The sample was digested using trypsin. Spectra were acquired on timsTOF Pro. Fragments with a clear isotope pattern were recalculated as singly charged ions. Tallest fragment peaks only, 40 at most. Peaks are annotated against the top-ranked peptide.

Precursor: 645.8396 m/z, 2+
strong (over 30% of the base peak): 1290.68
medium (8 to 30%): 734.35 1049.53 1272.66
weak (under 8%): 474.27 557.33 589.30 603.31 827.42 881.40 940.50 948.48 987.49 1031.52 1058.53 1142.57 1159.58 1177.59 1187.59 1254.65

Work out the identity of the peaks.
y4 (474.27); y5 +E (603.31); y6 +M (734.35); y7 +K[hydroxyisobutyryl] (948.48); y8 +T (1049.53); y9 +Q (1177.59); y9++ (589.30); b4 (557.33); y8-H2O (1031.52); y9-H2O (1159.58); precursor (1290.68)

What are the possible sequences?
  IQTK[hydroxyisobutyryl]MEEIGR: 90%

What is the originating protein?
Alpha-actinin-1 (Actn1, Q7TPR4), residues 646 to 655 (shared; other genes: 1).